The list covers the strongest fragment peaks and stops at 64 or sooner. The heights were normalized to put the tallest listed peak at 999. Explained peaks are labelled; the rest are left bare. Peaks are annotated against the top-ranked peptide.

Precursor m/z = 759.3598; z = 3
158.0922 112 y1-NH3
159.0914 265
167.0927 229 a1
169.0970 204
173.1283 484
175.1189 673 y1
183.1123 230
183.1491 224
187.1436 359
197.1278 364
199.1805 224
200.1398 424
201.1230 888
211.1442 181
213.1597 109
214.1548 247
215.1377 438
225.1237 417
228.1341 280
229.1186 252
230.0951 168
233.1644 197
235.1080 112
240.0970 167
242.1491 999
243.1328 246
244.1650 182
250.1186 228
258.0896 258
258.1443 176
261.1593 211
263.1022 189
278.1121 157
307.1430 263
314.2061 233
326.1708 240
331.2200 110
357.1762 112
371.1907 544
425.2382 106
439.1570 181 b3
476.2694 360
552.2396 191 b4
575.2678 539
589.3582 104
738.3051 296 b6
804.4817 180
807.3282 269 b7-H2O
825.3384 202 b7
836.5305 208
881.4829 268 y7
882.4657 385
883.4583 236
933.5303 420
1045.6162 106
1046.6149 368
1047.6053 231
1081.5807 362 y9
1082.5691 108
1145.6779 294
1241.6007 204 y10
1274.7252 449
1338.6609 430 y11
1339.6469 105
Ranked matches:
1. [+57.0215]-HDELADSLPC[+57.0215]AEGEFIFLR (prob. 0.70)
Neutral mass: 2275.058 Da

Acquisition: Origin (species): Homo sapiens. Sample details: strain: UM-UC-3; material: cultured cells; genotype: empty vector control; health: urothelial carcinoma; medium: DMEM GlutaMAX with 10% fetal calf serum. Digested with trypsin. The spectra come from Q Exactive, and fragmentation was by HCD.